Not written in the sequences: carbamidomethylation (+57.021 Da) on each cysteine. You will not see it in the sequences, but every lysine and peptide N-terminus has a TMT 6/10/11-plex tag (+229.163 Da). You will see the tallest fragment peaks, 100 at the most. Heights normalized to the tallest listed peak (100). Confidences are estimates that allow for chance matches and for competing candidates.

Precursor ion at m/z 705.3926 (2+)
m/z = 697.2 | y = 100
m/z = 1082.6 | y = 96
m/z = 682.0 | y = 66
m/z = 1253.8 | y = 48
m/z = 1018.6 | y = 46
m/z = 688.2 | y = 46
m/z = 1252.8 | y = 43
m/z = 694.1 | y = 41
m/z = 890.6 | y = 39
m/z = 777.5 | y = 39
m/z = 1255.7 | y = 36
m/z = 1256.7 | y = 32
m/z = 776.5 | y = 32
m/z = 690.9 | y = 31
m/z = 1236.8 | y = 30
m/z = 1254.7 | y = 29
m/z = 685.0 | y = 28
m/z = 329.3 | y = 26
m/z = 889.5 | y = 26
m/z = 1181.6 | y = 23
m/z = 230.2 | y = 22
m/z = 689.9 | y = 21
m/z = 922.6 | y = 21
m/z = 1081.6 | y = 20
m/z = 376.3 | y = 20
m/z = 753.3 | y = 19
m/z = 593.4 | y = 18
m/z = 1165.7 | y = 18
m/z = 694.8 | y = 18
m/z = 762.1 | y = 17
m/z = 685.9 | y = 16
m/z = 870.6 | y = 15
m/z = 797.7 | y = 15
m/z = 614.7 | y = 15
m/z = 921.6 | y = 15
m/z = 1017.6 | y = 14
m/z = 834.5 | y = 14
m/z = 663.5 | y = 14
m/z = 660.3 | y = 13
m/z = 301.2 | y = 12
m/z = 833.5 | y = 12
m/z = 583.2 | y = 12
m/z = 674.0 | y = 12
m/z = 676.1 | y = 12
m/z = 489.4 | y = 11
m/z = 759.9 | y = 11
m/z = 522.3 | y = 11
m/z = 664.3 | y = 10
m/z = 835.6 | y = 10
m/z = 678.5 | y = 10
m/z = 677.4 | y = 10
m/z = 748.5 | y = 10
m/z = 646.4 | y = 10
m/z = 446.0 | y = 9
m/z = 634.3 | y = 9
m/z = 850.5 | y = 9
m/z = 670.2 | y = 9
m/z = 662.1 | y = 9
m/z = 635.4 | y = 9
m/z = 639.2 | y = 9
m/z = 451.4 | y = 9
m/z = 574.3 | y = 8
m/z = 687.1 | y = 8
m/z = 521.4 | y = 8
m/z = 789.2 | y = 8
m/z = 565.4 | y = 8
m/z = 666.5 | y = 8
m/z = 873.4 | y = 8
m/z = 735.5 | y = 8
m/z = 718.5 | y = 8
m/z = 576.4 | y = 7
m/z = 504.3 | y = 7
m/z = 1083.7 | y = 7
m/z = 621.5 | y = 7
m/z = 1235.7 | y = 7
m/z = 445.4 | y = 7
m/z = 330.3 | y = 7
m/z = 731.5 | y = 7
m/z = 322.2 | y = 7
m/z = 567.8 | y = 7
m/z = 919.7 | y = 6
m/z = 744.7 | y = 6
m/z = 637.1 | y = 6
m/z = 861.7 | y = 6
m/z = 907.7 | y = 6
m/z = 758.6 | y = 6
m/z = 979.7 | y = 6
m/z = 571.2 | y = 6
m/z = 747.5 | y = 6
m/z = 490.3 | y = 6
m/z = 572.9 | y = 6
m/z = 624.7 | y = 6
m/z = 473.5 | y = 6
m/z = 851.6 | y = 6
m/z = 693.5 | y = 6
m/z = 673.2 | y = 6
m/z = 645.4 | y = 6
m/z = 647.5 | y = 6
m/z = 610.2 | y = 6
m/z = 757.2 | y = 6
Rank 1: VCSSLLQFAR 99%
Modified residues: only the fixed ones; Bond coverage: 8 of 9; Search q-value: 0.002; Source protein: ATP-dependent RNA helicase SUPV3L1, mitochondrial (SUPV3L1, Q8IYB8); Protein positions: 586-595; Organism: Homo sapiens; Measured neutral mass: 1408.771 Da; Peptide ends: one end was not made by the enzyme; Stretches of unproven order: F8-A9
Assigned peaks: y4 = 521.4; y5 = 634.3; y6 = 747.5; y7 = 834.5; y8 = 921.6; y9 = 1081.6; b1 = 329.3; b2 = 489.4; b3 = 576.4; b4 = 663.5; b5 = 776.5; b6 = 889.5; b7 = 1017.6; b9 = 1235.7; y3-NH3 = 376.3; y4-NH3 = 504.3; b4-H2O = 645.4; b5-H2O = 758.6; a1 = 301.2; prec-NH3 2+ = 697.2

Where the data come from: The sample material stems from Homo sapiens. The digest was prepared with trypsin. Fragmentation: CID; instrument: Orbitrap Fusion Lumos. Fragments were measured at unit resolution, so match them within 0.5 m/z.